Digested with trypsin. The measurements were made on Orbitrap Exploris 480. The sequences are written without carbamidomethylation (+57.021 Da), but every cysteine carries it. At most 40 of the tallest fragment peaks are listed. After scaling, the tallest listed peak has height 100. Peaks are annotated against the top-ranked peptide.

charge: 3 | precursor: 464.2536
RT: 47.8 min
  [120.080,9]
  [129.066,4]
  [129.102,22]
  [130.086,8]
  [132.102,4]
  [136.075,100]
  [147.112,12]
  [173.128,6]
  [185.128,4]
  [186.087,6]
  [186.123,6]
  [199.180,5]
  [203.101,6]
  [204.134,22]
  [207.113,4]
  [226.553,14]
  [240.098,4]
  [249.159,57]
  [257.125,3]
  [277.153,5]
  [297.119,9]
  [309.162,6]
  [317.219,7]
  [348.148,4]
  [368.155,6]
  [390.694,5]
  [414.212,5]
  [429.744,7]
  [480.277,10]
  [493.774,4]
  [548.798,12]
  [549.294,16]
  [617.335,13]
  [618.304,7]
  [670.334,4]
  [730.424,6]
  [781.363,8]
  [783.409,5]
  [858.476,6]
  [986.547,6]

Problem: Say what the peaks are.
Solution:
  147.112 y1
  204.134 y2
  317.219 y3
  480.277 y4
  617.335 y5
  730.424 y6
  858.476 y8
  429.744 y8^2
  986.547 y10
  493.774 y10^2
  277.153 b2
  129.102 y1-18
  130.086 y1-17
  186.123 y2-18
  549.294 y11-17^2
  249.159 a2
  129.066 int. GA
  185.128 int. AL
  186.087 int. QG
  257.125 int. QGA
  414.212 int. LHY
  136.075 imm Y

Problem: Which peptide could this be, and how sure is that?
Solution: YIQGAGALHYIGK
How sure: near certain
Other possibilities: none in contention

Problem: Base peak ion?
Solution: Ion imm Y is the peak at m/z 136.075: the immonium ion of tyrosine.